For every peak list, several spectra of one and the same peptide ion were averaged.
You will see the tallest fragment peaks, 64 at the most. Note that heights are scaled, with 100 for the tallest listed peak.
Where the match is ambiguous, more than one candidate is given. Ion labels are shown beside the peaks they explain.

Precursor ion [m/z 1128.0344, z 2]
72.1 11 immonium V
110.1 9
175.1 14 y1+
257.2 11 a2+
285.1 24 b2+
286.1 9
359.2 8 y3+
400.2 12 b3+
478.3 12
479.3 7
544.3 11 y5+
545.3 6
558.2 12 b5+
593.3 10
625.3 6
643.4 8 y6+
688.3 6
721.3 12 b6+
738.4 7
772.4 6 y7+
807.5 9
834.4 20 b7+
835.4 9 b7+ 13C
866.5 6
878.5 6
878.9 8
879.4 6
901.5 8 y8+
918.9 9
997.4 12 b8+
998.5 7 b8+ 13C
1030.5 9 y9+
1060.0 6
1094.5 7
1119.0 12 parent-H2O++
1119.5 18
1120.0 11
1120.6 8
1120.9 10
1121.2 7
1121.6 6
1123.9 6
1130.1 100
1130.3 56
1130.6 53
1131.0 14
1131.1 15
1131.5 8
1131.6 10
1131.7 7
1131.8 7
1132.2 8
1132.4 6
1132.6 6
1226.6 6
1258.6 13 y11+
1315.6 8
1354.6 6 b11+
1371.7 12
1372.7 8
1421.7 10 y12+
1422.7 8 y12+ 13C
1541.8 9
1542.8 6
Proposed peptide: HFDSAYLYEVEEEVGQAIR (99%)
Modifications: none; Elemental formula: C101H147N25O34; Calculated monoisotopic mass: 2254.0542 Da; Matched intensity: 31%; Protein match: 3-alpha-hydroxysteroid dehydrogenase (Akr1c9, P23457); Taxon: Rattus norvegicus; Order taken from the database: H1-F2, S4-A5, E9-V10, G15-Q16, A17-I18

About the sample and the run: Organism(s): Rattus norvegicus. For these spectra the fragmentation method was CID. Low-resolution MS/MS; allow 0.5 m/z on fragment masses.